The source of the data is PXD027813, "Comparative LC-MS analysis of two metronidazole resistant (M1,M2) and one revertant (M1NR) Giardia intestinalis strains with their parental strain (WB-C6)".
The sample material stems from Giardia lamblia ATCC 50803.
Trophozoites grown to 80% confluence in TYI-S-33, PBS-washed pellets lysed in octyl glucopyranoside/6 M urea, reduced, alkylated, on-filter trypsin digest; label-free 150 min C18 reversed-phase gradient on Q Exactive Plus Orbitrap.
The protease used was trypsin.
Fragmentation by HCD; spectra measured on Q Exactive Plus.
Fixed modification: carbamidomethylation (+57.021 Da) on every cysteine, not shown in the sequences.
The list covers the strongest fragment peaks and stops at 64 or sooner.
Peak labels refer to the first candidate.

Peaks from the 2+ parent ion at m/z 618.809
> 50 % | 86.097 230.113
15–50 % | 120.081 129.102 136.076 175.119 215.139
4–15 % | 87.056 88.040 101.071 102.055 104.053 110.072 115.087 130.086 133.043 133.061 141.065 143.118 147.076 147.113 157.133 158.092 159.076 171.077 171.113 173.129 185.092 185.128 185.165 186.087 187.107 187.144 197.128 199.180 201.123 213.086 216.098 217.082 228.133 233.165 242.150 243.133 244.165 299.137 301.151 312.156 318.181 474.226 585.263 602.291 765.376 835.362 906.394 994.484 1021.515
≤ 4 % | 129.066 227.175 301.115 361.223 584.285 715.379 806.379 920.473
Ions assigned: 147.113 y(1) +K | 920.473 y(7) | 1021.515 y(8) +T | 216.098 b(2) +TN | 129.102 y(1)-H2O | 130.086 y(1)-NH3 | 299.137 b(3)-H2O | 86.097 immonium L/I | 87.056 immonium N | 101.071 immonium Q | 133.043 immonium C(cam)
Peptide candidates:
* TNTVQLCLCK, probability 65%
Neutral mass: 1235.603 Da